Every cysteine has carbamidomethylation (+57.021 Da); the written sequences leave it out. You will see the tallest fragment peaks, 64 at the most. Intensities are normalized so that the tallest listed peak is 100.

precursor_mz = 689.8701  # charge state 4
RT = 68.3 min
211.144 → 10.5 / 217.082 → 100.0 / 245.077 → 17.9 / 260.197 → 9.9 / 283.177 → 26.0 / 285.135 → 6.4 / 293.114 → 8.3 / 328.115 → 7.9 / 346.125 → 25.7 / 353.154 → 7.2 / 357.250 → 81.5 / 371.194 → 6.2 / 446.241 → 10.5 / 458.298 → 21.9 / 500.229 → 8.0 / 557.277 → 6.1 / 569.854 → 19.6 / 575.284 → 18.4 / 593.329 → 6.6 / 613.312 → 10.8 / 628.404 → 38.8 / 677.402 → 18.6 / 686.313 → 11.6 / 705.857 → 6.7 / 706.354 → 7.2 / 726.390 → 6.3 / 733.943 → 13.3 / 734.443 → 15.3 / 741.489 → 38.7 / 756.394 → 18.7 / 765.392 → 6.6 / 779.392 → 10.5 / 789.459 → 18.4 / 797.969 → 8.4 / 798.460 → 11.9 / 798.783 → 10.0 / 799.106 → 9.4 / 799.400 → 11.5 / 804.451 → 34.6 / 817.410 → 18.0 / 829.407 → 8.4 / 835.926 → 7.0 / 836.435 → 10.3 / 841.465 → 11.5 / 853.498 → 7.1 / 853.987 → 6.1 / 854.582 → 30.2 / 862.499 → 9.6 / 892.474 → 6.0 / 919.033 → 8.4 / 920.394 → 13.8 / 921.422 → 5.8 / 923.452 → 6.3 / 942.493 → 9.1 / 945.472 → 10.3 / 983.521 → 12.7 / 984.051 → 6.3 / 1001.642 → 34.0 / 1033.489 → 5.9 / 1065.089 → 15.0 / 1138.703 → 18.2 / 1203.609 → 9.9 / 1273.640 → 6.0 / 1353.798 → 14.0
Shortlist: {"TDEPGKYELEQISQHFILGLTPLK": "secure"}
Modifications: none
Elemental formula: C126H198N30O39
Monoisotopic mass: 2755.4432 Da
Explained intensity: 72%
Backbone bonds with an ion: 16 of 23
Organism: Galleria mellonella
Precursor neutral mass: 2755.451 Da
Identified fragments: 211.144 int PL, 217.082 b2, 245.077 int DE, 260.197 y2, 283.177 int PGK, 285.135 int HF, 293.114 int YE, 328.115 b3-H2O, 346.125 b3, 357.250 y3, 371.194 int LEQ, 446.241 int PGKY, 458.298 y4, 500.229 int SQHF, 569.854 y10++, 575.284 int PGKYE, 628.404 y6, 677.402 y12++, 733.943 y13++, 734.443 y13++ isotope, 741.489 y7, 789.459 y14-NH3++, 797.969 y14++, 804.451 y21+++, 853.987 y15-NH3++, 854.582 y8, 862.499 y15++, 919.033 y16++, 920.394 b8, 1001.642 y9, 1033.489 b9, 1065.089 y18++, 1138.703 y10, 1353.798 y12

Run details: The sample was taken from Galleria mellonella. Saliva diluted in Tris-Cl/NaCl/DTT/glycerol buffer; tryptic peptides separated on Easy-nLC 1000 with PepMap C18 (15 cm), 60 min gradient; Q Exactive HF, data-dependent top-15 HCD, positive mode; Sequest/Proteome Discoverer search. Sample conditions: material: saliva; time: larva; medium: beeswax. Enzymatic digestion was performed using trypsin. Instrument used: Q Exactive HF.